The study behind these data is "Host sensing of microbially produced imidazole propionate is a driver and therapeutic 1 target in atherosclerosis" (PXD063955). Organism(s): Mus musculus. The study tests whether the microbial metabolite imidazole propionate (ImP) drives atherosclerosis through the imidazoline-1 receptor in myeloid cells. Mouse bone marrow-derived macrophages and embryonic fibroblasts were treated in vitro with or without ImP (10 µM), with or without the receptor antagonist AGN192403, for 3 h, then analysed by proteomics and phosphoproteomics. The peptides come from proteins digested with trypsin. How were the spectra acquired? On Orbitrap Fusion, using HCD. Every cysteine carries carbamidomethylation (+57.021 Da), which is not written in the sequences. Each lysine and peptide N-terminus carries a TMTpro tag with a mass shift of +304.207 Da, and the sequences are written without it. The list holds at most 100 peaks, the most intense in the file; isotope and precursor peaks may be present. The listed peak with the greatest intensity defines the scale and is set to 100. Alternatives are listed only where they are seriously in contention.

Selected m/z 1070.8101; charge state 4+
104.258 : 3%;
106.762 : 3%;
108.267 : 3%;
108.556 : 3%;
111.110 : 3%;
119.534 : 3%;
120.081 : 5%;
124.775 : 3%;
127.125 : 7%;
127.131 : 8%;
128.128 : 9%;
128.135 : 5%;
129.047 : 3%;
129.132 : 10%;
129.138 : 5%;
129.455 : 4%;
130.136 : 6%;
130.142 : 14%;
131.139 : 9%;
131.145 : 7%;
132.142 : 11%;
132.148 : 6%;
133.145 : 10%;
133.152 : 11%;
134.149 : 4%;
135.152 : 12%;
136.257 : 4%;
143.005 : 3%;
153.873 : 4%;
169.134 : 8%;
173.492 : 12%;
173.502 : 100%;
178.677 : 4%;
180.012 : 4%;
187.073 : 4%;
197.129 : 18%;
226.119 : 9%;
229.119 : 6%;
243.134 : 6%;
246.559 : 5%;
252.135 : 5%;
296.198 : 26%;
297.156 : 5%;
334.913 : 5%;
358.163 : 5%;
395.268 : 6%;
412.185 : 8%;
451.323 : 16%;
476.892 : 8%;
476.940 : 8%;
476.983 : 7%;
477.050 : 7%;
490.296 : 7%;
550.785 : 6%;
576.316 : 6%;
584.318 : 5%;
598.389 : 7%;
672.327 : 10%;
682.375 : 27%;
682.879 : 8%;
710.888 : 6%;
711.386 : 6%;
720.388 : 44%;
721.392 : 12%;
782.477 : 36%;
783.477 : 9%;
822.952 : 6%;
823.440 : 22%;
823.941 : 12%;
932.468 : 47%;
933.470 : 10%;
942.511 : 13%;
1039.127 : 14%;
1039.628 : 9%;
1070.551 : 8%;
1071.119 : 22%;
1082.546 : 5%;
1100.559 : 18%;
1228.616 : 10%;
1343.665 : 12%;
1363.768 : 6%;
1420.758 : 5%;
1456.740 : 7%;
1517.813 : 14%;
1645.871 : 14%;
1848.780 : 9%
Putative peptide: GQTEPDPAQDIELELDGQPVVVPQGPPVQCPSFK - fairly high, 90%
Modified residues: only the fixed ones
Elemental formula: C177[13C]14H301N43[15N]4O61S
Monoisotopic mass: 4279.1968 Da
Mass error: +3.4 ppm
Cleavages seen: 14 of 33
Source protein: Protein mono-ADP-ribosyltransferase PARP3 (Parp3, Q3ULW8)
Protein positions: 473-506
Residues whose order the peaks leave open: G1-Q2, T3-E4, P5-D6, P7-A8, E12-V22, P23-Q24, P26-Q29, P31-S32
Assignments: F immonium at 120.081 | reporter ion at 127.125 | reporter ion at 127.131 | reporter ion at 128.128 | reporter ion at 128.135 | reporter ion at 129.132 | reporter ion at 129.138 | reporter ion at 130.136 | reporter ion at 130.142 | reporter ion at 131.139 | reporter ion at 131.145 | reporter ion at 132.142 | reporter ion at 132.148 | reporter ion at 133.145 | reporter ion at 133.152 | reporter ion at 134.149 | reporter ion at 135.152 | internal PV-CO at 169.134 | internal PV at 197.129 | internal QP at 226.119 | internal DI at 229.119 | internal IE at 243.134 | internal GPP at 252.135 | internal PVV at 296.198 | internal PAQ at 297.156 | internal DIE at 358.163 | internal PVVV at 395.268 | internal DPAQ at 412.185 | y1 at 451.323 | b2 at 490.296 | y7-H2O²⁺ at 576.316 | y2 at 598.389 | y9²⁺ at 682.375 | y9²⁺ M+1 at 682.879 | y10²⁺ at 710.888 | y10²⁺ M+1 at 711.386 | b4 at 720.388 | b4 M+1 at 721.392 | y4 at 782.477 | y4 M+1 at 783.477 | y12²⁺ at 823.440 | y12²⁺ M+1 at 823.941 | b6 at 932.468 | b6 M+1 at 933.470 | y5 at 942.511 | b8-H2O at 1082.546 | b8 at 1100.559 | b9 at 1228.616 | b10 at 1343.665 | y10 at 1420.758 | b11 at 1456.740 | y25-H2O²⁺ at 1517.813 | y12 at 1645.871